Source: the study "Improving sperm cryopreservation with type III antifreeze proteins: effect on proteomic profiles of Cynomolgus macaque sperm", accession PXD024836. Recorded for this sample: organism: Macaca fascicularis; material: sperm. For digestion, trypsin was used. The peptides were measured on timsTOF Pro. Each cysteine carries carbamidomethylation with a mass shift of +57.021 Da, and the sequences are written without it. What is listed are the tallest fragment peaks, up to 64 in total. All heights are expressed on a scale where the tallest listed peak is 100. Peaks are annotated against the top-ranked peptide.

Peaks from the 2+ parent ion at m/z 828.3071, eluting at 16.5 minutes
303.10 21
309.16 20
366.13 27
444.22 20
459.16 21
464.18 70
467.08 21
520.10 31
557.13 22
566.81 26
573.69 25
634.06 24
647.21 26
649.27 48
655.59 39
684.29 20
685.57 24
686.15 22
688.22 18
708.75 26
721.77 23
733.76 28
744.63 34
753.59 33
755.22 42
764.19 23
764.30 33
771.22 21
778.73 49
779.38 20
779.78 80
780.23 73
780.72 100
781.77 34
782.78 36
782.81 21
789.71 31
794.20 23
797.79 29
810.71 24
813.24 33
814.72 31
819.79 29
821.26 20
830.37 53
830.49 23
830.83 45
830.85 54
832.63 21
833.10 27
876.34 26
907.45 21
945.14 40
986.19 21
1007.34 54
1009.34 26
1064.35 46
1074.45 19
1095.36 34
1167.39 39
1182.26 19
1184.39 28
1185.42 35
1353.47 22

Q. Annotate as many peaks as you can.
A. y3 at 464.18, y5 at 649.27, y6 at 764.30, y9 at 1184.39, y12++ at 779.78, b3 at 309.16, b8 at 1007.34, b9 at 1064.35, parent-NH3++ at 819.79

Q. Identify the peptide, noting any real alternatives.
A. PPNYCEMDGQCER [0.99]

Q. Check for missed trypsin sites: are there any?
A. Zero missed sites.

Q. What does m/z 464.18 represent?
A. Ion y3 is the peak at m/z 464.18: the last 3 residues (CER), charge 1+.